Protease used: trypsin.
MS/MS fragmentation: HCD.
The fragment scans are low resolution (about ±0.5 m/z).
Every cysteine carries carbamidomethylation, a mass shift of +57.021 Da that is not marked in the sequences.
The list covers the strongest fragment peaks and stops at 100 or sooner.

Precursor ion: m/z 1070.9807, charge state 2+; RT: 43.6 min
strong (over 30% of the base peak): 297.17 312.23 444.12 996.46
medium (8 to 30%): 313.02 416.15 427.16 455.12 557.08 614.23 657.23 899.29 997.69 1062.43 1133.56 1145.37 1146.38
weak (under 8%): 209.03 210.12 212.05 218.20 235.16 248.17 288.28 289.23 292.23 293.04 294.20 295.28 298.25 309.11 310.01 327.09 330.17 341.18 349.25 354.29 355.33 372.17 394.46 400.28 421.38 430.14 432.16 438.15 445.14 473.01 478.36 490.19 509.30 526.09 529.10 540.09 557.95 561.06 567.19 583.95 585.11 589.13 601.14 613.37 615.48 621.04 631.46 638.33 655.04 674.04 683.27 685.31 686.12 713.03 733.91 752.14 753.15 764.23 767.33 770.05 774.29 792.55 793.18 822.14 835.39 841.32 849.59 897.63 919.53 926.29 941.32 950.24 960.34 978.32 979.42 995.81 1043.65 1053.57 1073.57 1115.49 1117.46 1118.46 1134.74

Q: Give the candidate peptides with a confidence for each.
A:
  [-17.0265]-QGQFLGCSFHPELTEDHR (prob. 99%)

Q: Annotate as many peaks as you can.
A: {"b3": 297.17, "y2": 312.23, "a4": 416.15, "y3 or b4-NH3": 427.16, "b4": 444.12, "b4 M+1": 445.14, "b5-NH3": 540.09, "b5": 557.08, "b5 M+1": 557.95, "b6": 614.23, "y5": 657.23, "b7": 774.29, "y7": 899.29, "y8": 996.46, "y9-H2O": 1115.49, "y9": 1133.56, "y9 M+1": 1134.74, "b10": 1145.37, "b10 M+1": 1146.38}

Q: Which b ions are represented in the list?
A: b3, b4, b5, b6, b7 and b10.

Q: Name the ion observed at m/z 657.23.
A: m/z 657.23, ion y5, the last 5 residues (TEDHR), charge 1+.

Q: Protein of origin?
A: Pyridoxal 5'-phosphate synthase subunit PdxT (pdxT, P37528), residues 161 to 178.